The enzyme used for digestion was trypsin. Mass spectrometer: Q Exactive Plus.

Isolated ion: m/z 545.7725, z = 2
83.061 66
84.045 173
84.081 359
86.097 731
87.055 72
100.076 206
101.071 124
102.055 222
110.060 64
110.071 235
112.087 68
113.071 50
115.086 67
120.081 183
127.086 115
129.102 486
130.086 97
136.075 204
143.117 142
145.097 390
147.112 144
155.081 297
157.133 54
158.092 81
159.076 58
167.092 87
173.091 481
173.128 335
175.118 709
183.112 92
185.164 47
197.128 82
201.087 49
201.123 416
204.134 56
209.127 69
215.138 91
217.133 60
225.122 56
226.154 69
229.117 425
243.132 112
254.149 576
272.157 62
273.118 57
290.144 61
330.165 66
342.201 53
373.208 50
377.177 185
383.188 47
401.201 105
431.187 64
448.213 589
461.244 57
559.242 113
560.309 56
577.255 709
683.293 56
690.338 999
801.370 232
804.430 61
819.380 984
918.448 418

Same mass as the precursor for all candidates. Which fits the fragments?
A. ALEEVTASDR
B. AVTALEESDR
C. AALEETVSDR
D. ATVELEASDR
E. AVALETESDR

D. Count of matched b and y ions: 4 for A, 5 for B, 3 for C, 11 for D and 3 for E.

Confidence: 99%
Fragment matches: 175.118 y1, 290.144 y2, 377.177 y3, 448.213 y4, 577.255 y5, 690.338 y6, 819.380 y7, 918.448 y8, 173.091 b2, 272.157 b3, 401.201 b4, 158.092 y1-NH3, 273.118 y2-NH3, 431.187 y4-NH3, 559.242 y5-H2O, 801.370 y7-H2O, 155.081 b2-H2O, 254.149 b3-H2O, 383.188 b4-H2O, 145.097 a2, 373.208 a4, 159.076 internal AS, 173.128 internal TV-CO, 183.112 internal TV-H2O, 201.087 internal EA, 201.123 internal TV, 215.138 internal EL-CO, 225.122 internal EL-H2O, 229.117 internal VE, 243.132 internal EL, 330.165 internal TVE, 342.201 internal VEL, 84.045 imm. E-H2O, 86.097 imm. L/I, 102.055 imm. E, 112.087 imm. R-NH3